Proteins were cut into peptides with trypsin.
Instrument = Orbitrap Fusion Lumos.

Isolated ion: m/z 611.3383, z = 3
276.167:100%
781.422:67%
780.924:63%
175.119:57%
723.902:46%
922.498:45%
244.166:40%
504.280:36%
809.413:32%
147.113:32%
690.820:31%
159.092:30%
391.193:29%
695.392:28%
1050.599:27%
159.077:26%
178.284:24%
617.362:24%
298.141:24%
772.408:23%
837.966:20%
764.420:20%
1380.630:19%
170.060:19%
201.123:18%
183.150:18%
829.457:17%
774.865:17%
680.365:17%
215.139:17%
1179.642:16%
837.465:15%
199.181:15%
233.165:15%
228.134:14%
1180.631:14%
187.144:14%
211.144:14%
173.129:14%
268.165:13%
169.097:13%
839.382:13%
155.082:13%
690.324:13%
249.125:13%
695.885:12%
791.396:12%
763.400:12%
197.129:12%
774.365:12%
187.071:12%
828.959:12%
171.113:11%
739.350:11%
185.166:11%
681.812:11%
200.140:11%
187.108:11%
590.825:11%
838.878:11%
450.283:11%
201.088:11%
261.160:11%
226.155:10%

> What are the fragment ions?
175.119,y1
450.283,y3
809.413,y6
922.498,y7
1050.599,y8
1179.642,y9
695.392,y11^2+
723.902,y12^2+
780.924,y13^2+
837.465,y14^2+
159.077,b2
772.408,y13-NH3^2+
828.959,y14-NH3^2+
244.166,a3
268.165,int GPI
781.422,y13^2+ isotope
829.457,y14-NH3^2+ isotope
837.966,y14^2+ isotope

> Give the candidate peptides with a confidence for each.
1. SAINGPIEKLETEFKR (prob. 0.99)

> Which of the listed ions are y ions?
y1, y3, y6, y7, y8, y9, y11, y12, y13 and y14.

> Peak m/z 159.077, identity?
m/z 159.077, ion b2, the first 2 residues (SA), charge 1+.

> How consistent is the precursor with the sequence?
The theoretical value, m/z 611.3353, yields a relative error of +5.0 ppm.